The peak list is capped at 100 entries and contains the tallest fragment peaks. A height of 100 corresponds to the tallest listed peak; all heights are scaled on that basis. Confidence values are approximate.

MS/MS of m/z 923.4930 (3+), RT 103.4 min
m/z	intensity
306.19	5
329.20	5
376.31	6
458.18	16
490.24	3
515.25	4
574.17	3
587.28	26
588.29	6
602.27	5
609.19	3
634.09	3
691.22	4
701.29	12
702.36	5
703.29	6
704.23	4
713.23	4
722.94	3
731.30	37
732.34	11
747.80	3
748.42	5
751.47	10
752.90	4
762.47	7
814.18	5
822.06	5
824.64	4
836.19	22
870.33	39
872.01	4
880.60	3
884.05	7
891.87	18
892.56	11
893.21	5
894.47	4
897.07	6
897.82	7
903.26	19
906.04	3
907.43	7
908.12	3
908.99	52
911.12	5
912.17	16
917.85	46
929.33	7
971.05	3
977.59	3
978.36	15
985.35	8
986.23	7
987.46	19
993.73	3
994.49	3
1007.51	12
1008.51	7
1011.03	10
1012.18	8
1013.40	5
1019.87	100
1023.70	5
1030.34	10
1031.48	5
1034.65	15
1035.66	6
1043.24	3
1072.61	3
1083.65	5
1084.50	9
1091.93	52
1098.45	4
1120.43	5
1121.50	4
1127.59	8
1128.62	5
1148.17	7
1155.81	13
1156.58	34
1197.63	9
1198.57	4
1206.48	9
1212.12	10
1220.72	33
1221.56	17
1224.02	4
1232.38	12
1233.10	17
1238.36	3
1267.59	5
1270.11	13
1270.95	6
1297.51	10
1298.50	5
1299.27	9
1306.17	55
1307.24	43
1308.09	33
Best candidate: no reliable match

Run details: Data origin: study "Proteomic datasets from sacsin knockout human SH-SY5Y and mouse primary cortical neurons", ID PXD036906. Taxon: Mus musculus. The digesting enzyme was trypsin. Acquired with CID fragmentation. Expect fragment mass errors of up to 0.5 m/z.